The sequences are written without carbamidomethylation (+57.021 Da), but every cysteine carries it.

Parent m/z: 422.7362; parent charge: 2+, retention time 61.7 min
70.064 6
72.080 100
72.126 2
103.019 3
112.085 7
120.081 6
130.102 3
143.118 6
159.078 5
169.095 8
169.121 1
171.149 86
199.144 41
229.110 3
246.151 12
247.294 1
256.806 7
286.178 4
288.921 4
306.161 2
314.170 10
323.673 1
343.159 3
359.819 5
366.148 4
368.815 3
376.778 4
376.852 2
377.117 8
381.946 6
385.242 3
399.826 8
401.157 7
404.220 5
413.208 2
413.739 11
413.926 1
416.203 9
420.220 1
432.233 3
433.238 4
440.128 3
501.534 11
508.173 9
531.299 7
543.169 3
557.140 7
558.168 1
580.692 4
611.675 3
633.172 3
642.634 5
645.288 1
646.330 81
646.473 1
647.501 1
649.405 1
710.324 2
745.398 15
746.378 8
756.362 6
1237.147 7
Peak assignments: 246.151 y2 +AR; 432.233 y3 +W; 531.299 y4 +V; 646.330 y5 +D; 323.673 y5++; 745.398 y6 +V; 199.144 b2 +VV; 314.170 b3 +D; 171.149 a2; 286.178 a3; 72.080 imm(V); 112.085 imm(R-NH3)
Sequence: VVDVWAR
P(correct): 90%
Chemical formula: C39H61N11O10
Precursor error: -2.9 ppm
Explained intensity: 62%
Protein match: Gas vesicle protein A (gvpA, P23761)
Protein's organism: Haloferax mediterranei
Peptide ends: one end was not made by the enzyme

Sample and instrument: The sample was obtained from Haloferax mediterranei ATCC 33500. Membrane pellet solubilised with Triton X-100, enriched by DEAE-Sepharose then Q-Sepharose; TCA precipitation, reduction, alkylation, trypsin in-solution digestion, C18 desalting; Agilent 1290 LC with AdvanceBio peptide mapping column, 6550 QTOF, positive ESI, Auto MS/MS top 20. Sample conditions: strain: R-4 (ATCC 33500); material: membrane fraction (detergent micelles); genotype: wild type; treatment: anaerobic with 50 mM nitrate (denitrifying); time: 6 days anaerobic incubation; medium: 20% salt water with 0.5% yeast extract; extract: Triton X-100 solubilised membrane proteins; method: reversed-phase peptide LC, positive ESI QTOF, Auto MS/MS. Enzyme: trypsin. Note that fragmentation was by CID.